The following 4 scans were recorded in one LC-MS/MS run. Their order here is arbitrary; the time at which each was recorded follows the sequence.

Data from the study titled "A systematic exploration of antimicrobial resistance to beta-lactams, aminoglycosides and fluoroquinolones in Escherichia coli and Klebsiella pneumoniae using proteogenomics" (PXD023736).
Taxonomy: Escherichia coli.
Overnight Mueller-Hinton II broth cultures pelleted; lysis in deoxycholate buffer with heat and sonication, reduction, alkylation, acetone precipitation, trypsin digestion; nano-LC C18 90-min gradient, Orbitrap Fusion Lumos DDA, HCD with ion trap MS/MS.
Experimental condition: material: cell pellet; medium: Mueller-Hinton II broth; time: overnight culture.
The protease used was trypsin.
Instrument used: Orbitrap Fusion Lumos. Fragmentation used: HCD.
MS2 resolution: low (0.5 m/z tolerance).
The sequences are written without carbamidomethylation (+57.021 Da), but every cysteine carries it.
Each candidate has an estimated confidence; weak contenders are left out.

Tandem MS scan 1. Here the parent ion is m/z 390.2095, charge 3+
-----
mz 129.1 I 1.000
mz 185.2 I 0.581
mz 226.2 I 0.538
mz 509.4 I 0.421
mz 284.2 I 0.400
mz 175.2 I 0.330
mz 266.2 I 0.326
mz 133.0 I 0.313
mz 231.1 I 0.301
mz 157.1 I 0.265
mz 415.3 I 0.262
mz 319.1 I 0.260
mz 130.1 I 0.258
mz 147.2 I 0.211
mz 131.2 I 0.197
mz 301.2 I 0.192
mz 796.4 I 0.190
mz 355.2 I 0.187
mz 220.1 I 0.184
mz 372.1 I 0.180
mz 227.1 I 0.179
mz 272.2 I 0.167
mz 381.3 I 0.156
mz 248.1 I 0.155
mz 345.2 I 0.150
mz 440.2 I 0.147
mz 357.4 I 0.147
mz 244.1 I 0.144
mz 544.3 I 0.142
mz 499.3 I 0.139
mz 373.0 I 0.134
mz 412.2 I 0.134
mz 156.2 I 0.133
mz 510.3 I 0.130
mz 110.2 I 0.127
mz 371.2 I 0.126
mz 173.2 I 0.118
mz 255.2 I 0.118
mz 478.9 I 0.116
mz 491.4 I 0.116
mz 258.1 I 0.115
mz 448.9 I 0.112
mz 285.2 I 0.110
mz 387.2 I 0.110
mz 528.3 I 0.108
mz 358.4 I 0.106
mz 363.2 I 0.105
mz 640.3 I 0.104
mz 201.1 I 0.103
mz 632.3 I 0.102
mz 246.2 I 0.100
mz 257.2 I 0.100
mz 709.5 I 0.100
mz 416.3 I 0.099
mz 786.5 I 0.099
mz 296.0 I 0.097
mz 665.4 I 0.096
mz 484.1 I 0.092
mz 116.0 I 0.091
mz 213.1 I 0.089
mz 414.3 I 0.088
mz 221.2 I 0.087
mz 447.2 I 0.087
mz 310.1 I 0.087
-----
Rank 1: VICSAEPKHK, probability 99%
Fragment matches: 110.2 = imm(H), 129.1 = y1-H2O, 147.2 = y1, 185.2 = a2, 213.1 = b2, 266.2 = b5 2+ or y2-H2O, 284.2 = y2, 345.2 = a3, 355.2 = b3-H2O or y6 2+, 412.2 = y3, 478.9 = y8 2+, 509.4 = y4, 510.3 = y4 13C, 709.5 = y6, 796.4 = y7
RT: 2.2 min

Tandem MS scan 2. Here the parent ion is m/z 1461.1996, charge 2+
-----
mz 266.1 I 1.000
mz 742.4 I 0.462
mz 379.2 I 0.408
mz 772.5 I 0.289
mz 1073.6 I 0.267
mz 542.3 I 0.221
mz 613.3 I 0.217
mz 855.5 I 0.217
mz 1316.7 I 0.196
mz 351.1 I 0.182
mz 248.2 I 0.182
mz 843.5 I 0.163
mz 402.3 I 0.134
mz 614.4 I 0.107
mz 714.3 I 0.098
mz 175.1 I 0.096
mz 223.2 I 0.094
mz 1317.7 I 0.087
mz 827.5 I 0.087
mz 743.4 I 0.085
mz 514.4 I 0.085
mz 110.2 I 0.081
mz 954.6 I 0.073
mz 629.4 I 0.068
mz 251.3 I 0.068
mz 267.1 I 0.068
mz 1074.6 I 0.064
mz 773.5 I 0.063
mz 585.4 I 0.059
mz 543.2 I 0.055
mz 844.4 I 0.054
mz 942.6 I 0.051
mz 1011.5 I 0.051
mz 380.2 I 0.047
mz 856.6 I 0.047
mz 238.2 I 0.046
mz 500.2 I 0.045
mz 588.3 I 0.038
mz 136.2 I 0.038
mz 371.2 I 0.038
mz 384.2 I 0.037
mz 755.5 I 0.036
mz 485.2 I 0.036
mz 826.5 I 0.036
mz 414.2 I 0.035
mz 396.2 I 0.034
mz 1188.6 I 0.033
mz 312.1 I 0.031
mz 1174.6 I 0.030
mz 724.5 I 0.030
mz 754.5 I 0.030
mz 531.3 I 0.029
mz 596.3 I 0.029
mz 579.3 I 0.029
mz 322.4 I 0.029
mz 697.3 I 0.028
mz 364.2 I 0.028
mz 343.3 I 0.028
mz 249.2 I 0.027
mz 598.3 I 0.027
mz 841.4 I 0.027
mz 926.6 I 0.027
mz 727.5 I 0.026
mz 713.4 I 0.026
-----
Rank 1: GAHIYAEIVGYGATSDGADMVAPSGEGAVR, probability 90%
Fragment matches: 110.2 = imm(H), 136.2 = imm(Y), 175.1 = y1, 238.2 = a3, 248.2 = b3-H2O, 266.1 = b3, 351.1 = a4, 379.2 = b4, 380.2 = b4 13C, 384.2 = y4-H2O, 402.3 = y4, 514.4 = a5, 531.3 = y5, 542.3 = b5, 543.2 = b5 13C, 585.4 = a6, 588.3 = y6, 613.3 = b6, 614.4 = b6 13C, 714.3 = a7, 724.5 = b7-H2O, 742.4 = b7, 743.4 = b7 13C, 754.5 = y8-H2O, 755.5 = y8-NH3, 772.5 = y8, 773.5 = y8 13C, 826.5 = y9-NH3, 827.5 = a8, 843.5 = y9, 844.4 = y9 13C, 855.5 = b8, 856.6 = b8 13C, 926.6 = a9, 942.6 = y10, 954.6 = b9, 1011.5 = b10, 1073.6 = y11, 1074.6 = y11 13C, 1174.6 = b11, 1188.6 = y12, 1316.7 = y14, 1317.7 = y14 13C
RT: 46.6 min

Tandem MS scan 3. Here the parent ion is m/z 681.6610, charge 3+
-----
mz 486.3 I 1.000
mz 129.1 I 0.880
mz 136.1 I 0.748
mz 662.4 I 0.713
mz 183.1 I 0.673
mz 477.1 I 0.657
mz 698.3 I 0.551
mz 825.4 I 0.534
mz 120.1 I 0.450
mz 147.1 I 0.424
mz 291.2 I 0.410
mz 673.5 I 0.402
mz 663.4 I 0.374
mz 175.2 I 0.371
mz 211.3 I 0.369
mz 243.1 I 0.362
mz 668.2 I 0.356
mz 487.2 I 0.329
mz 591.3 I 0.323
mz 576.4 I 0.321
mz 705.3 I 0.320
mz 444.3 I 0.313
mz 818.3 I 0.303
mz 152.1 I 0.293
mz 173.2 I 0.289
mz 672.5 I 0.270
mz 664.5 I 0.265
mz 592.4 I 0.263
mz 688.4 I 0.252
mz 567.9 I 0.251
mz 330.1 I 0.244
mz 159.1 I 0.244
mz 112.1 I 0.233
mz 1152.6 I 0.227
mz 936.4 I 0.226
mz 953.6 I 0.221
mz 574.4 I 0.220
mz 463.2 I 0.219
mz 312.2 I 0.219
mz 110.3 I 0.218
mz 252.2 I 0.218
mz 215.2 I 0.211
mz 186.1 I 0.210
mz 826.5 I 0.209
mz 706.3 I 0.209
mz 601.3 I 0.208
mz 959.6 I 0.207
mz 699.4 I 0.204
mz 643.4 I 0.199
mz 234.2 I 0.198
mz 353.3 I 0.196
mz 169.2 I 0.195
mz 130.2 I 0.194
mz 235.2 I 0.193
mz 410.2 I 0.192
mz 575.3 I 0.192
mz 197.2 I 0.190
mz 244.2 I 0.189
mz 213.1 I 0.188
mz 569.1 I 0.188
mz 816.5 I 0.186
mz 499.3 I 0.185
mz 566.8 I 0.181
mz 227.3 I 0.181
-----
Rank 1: NPNHIEISANQYANWGSK, probability 99%
Fragment matches: 129.1 = y1-H2O, 136.1 = imm(Y), 147.1 = y1, 159.1 = imm(W), 234.2 = y2, 291.2 = y3, 353.3 = b6 2+, 410.2 = b7 2+, 463.2 = b4, 477.1 = y4, 576.4 = b5, 591.3 = y5, 601.3 = b11-NH3 2+ or b11-H2O 2+, 662.4 = y6, 663.4 = y6 13C, 705.3 = b6, 818.3 = b7, 825.4 = y7, 826.5 = y7 13C, 936.4 = y8-NH3, 953.6 = y8
RT: 30.8 min

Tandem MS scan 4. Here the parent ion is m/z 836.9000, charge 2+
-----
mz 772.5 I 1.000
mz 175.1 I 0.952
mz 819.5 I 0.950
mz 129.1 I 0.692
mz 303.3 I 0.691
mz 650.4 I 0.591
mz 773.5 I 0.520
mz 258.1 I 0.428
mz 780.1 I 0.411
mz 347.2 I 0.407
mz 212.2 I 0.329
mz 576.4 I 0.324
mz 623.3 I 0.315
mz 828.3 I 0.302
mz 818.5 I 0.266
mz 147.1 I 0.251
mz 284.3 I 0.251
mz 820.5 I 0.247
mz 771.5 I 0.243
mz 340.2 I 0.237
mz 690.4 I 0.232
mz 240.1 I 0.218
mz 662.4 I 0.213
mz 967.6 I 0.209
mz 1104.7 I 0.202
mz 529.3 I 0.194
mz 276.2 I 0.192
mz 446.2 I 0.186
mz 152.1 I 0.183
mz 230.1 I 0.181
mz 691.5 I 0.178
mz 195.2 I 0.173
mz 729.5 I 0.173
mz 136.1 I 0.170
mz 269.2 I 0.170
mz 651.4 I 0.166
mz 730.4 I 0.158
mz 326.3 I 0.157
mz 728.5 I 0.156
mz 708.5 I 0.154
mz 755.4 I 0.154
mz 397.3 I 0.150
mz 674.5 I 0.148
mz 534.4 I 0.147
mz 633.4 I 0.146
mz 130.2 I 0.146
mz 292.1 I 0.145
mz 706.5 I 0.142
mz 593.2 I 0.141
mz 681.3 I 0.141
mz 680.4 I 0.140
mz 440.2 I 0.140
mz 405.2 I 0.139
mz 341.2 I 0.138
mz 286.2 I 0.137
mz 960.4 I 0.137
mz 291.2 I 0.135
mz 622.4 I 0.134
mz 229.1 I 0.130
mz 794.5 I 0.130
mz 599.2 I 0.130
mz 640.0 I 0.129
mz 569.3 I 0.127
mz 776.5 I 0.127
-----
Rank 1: NPNNEHYLDTKAEK, probability 99%
Fragment matches: 129.1 = y1-H2O, 136.1 = imm(Y), 147.1 = y1, 195.2 = b2-NH3, 212.2 = b2, 276.2 = y2, 326.3 = b3, 347.2 = y3, 440.2 = b4, 569.3 = b5, 576.4 = y5, 674.5 = y11 2+ or y6-NH3, 691.5 = y6, 706.5 = b6, 780.1 = y13 2+, 828.3 = prec-H2O 2+, 967.6 = y8, 1104.7 = y9
RT: 6.0 min